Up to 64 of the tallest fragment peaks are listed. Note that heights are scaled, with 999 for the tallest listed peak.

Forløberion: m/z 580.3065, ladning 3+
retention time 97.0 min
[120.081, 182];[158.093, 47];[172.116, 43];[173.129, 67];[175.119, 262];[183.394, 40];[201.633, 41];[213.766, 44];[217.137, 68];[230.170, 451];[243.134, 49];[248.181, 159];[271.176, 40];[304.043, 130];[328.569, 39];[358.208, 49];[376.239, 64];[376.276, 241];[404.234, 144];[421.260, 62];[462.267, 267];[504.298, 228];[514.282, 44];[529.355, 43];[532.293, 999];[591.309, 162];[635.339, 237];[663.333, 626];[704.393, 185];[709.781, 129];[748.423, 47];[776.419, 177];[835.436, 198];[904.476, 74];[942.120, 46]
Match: [TMT6plex]-SSQMLQMLESSLR
ID confidence: confident, 99%
Other candidates: nothing close
Mods: a TMT 6/10/11-plex tag on the N-terminus; Monoisotopic mass: 1737.8956 Da; Intensity explained: 77%; Source protein: Glycine N-acyltransferase-like protein (Gm4952, Q5FW57); Organism: Mus musculus; Residues the ladder does not order: S1-S2, S10-L12
Assigned peaks: 158.093 y_1-NH3 | 175.119 y_1 | 230.170 whole tag | 243.134 internal-LE | 271.176 y_2-NH3 | 358.208 y_3-NH3 | 376.239 a_2 | 404.234 b_2 | 462.267 y_4 | 504.298 a_3 | 514.282 b_3-H2O | 532.293 b_3 | 591.309 y_5 | 635.339 a_4 | 663.333 b_4 | 704.393 y_6 | 748.423 a_5 | 776.419 b_5 | 835.436 y_7 | 904.476 b_6

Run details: organism=Mus musculus. The peptides come from proteins digested with trypsin. Data acquired on Q Exactive HF.